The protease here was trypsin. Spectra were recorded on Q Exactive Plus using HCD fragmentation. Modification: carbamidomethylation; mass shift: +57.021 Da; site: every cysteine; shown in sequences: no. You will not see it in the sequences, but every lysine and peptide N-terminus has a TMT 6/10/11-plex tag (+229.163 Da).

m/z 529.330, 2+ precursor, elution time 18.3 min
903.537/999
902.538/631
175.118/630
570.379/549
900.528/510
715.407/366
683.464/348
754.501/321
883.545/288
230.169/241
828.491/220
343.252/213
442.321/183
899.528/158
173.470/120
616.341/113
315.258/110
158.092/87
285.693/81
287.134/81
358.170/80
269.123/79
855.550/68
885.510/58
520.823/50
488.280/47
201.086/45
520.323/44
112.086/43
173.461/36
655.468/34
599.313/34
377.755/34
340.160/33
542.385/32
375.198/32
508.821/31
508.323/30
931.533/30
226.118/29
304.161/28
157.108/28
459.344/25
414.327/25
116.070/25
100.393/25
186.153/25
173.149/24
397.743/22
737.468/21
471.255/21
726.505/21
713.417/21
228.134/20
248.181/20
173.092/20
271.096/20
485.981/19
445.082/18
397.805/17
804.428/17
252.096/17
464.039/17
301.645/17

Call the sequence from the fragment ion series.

Precursor record: m/z 529.330 | charge 2+ | neutral mass 1056.645 Da.

y-ion ladder, read starting at the C-terminus, from H2O plus a proton (19.018):
y1 175.118: +156.100 = R
y2 304.161: +129.043 = E
y3 375.198: +71.037 = A
y4 488.280: +113.082 = L/I
y5 616.341: +128.061 = Q
y6 715.407: +99.066 = V
How far from the last y ion to MH+? 342.25 = L/I with the terminal +229.16

The b series goes from the N-terminus, and its starting value is a proton (1.007):
b1 343.252: +342.245 = L/I with the terminal +229.16
b2 442.321: +99.069 = V
b3 570.379: +128.058 = Q
b4 683.464: +113.085 = L/I
b5 754.501: +71.037 = A
b6 883.545: +129.044 = E
(MH+ - H2O) less the final b ion: 156.10 = R

Result: LVQIAER, 1056.649 Da (calculated). These steps cannot tell L from I.

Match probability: 99%
Peak labels: {"175.118": "y1", "304.161": "y2", "375.198": "y3", "488.280": "y4", "616.341": "y5", "715.407": "y6", "343.252": "b1", "442.321": "b2", "570.379": "b3", "683.464": "b4", "754.501": "b5", "883.545": "b6", "157.108": "y1-H2O", "158.092": "y1-NH3", "287.134": "y2-NH3", "358.170": "y3-NH3", "471.255": "y4-NH3", "599.313": "y5-NH3", "737.468": "b5-NH3", "315.258": "a1", "414.327": "a2", "542.385": "a3", "655.468": "a4", "726.505": "a5", "855.550": "a6", "520.323": "prec-H2O(2+)", "173.092": "internal AE-CO", "201.086": "internal AE", "228.134": "internal VQ", "112.086": "imm. R-NH3", "230.169": "tag ion", "520.823": "prec-H2O(2+) isotope"}